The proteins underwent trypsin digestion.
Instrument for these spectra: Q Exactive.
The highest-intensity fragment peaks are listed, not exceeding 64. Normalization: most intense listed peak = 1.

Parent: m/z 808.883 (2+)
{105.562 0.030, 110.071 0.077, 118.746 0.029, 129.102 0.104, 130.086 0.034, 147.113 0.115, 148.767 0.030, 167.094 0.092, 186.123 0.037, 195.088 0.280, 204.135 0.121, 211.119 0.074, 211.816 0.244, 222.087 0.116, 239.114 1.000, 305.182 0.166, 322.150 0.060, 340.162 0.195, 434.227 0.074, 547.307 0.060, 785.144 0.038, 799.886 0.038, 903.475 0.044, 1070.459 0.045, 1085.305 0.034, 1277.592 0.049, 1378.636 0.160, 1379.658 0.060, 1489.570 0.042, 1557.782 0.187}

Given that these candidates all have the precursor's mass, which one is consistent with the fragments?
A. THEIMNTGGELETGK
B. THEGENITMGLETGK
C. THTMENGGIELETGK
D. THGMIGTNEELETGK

Chosen: C (THTMENGGIELETGK).

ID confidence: 99%
Peak labels:
110.071	Imm-H
129.102	y1-H2O
130.086	y1-NH3
147.113	y1
186.123	y2-H2O
204.135	y2
211.119	a2
239.114	b2
305.182	y3
322.150	b3-H2O
340.162	b3
434.227	y4
547.307	y5
799.886	precursor-H2O(2+)
903.475	y9
1070.459	b10
1277.592	y12
1378.636	y13